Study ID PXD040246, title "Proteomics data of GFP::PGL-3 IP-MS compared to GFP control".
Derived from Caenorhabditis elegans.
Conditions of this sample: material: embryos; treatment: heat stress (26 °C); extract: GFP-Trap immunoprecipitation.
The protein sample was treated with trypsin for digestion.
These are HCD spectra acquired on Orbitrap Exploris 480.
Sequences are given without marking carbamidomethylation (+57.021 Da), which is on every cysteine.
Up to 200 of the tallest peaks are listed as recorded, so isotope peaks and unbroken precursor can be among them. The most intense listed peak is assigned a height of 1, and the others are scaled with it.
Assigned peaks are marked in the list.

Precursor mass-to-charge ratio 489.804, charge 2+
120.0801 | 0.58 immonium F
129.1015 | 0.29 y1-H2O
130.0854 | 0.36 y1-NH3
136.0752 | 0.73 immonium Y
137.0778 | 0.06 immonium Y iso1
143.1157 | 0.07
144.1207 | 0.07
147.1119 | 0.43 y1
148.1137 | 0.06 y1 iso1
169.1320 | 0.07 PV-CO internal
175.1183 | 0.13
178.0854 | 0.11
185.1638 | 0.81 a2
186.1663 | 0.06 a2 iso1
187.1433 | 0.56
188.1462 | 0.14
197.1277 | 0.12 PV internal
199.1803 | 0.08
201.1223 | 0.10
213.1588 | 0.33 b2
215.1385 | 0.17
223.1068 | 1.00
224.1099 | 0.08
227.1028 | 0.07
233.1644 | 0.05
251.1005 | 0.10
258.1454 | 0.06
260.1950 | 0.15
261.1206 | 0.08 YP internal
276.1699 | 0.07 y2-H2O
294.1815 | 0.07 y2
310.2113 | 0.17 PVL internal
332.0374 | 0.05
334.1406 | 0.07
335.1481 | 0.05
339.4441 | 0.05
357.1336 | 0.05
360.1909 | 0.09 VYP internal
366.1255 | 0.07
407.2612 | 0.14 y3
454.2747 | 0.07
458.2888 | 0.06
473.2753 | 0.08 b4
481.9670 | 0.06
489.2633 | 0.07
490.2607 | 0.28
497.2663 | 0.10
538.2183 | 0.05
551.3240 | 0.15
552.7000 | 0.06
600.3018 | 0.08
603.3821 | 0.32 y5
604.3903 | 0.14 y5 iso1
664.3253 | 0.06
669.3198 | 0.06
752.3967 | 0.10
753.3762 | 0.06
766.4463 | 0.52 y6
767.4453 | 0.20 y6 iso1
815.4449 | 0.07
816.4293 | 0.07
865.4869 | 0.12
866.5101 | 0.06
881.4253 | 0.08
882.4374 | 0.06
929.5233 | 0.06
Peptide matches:
- IVYPVLFK | confident, 99%
Backbone bonds with an ion: 6 of 7; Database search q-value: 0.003; Neutral mass: 977.593 Da; Order not shown by the fragments: I1-V2